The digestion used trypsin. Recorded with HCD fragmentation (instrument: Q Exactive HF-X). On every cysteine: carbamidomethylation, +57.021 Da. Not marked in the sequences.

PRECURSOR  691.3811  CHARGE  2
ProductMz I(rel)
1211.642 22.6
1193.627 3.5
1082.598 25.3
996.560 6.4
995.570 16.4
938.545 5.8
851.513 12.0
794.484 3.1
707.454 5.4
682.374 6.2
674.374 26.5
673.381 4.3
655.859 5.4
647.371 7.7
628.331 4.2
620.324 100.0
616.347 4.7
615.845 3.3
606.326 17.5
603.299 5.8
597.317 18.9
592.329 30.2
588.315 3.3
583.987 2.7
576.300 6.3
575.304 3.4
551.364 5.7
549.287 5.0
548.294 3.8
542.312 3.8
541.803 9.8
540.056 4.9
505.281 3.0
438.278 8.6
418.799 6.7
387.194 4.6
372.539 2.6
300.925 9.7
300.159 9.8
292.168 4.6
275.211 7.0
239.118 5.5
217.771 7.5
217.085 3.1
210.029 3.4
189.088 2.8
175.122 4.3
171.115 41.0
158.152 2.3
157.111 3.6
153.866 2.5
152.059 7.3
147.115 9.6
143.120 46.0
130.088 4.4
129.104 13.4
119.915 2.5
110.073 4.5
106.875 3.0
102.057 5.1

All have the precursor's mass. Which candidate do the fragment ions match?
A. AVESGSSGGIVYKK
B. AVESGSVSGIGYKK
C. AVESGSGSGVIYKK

C

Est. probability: 0.99
Fragment matches:
143.120  a2
171.115  b2
1082.598  y11
1211.642  y12
597.317  y12-H2O++
606.326  y12++
995.570  y10
129.104  y1-H2O
851.513  y8
541.803  y11++
300.159  b3
147.115  y1
438.278  y3
275.211  y2
682.374  precursor-H2O++
938.545  y9
551.364  y4
655.859  y13++
707.454  y6
102.057  imm. E
387.194  b4
292.168  int. YK
130.088  y1-NH3
1193.627  y12-H2O
217.085  int. ES
794.484  y7
189.088  int. ES-CO